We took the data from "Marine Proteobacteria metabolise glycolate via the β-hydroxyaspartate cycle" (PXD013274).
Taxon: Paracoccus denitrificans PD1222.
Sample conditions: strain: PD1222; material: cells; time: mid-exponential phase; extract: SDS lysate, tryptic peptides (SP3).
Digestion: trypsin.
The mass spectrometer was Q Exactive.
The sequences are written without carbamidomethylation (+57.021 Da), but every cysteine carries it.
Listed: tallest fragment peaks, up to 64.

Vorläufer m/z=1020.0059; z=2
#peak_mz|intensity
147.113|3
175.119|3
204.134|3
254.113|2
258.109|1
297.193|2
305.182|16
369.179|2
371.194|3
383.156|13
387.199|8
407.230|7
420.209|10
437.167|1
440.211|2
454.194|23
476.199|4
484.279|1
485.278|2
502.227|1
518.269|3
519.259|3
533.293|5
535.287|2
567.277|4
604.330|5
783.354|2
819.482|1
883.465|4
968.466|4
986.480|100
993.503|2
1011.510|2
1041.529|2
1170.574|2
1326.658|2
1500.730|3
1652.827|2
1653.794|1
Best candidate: APGVDVSSGVESAPGVKDPDR
Conf.: good, 90%
PTMs: none
Theoretical neutral mass: 2037.9967 Da
Precursor mass error: +0.3 ppm
Bonds covered: 9 of 20
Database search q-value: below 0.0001
Species: Paracoccus denitrificans
Measured neutral mass: 2037.997 Da
Matched peaks: y1 +R (175.119), y3 +PD (387.199), y4 +D (502.227), y8 (883.465), y10 +SA (1041.529), y11 +E (1170.574), y13 +GV (1326.658), y15 +SS (1500.730), b5 (440.211), b18 (1652.827)